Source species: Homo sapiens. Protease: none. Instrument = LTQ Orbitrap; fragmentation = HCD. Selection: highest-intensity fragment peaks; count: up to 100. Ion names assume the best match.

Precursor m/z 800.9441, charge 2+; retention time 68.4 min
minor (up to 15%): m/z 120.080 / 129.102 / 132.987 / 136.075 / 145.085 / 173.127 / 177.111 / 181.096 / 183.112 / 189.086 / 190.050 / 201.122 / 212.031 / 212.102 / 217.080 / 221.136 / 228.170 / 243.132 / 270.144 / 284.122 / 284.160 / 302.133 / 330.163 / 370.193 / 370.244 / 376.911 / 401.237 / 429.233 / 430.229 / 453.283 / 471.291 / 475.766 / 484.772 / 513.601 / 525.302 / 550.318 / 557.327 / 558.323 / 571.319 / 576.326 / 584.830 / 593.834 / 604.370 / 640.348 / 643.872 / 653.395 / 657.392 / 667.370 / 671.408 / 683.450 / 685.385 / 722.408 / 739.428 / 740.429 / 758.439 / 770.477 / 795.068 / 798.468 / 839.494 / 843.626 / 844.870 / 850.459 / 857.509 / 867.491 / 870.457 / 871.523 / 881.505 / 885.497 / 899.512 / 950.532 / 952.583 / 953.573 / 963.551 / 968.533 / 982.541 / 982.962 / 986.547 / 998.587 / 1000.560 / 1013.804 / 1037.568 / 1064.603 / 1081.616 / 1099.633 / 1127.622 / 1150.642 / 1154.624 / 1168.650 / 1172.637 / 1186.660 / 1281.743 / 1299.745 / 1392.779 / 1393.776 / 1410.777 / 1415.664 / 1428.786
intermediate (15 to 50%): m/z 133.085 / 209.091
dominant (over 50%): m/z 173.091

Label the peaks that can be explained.
173.091 → y_2+
330.163 → b_3+
798.468 → b_7+
1168.650 → b_11-H2O+
284.122 → y_3-H2O+
986.547 → b_9+
217.080 → b_2+
1428.786 → b_13+
201.122 → internal SI
1186.660 → b_11+
173.127 → internal SI-CO
1099.633 → b_10+
685.385 → b_6+
899.512 → b_8+
1081.616 → b_10-H2O+
584.830 → b_11-H2O++
968.533 → b_9-H2O+
429.233 → b_4+
593.834 → b_11++
302.133 → y_3+
1410.777 → b_13-H2O+
484.772 → b_9-H2O++
430.229 → internal QITS
881.505 → b_8-H2O+
1172.637 → y_11+
667.370 → b_6-H2O+
189.086 → a_2+
557.327 → b_5+
1281.743 → b_12-H2O+
228.170 → internal VK
471.291 → internal KQIT
871.523 → a_8+
1299.745 → b_12+
370.244 → internal KQI
243.132 → internal EI
550.318 → b_10++
401.237 → a_4+
770.477 → a_7+
183.112 → internal SI-H2O
657.392 → a_6+

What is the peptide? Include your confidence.
SEIVKQITSISIEPG
Confidence: very high

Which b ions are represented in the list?
b2, b3, b4, b5, b6, b7, b8, b9, b10, b11, b12 and b13.

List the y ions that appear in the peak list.
y2, y3 and y11.

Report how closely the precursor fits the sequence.
The error is +1.1 ppm, given a calculated m/z of 800.9433.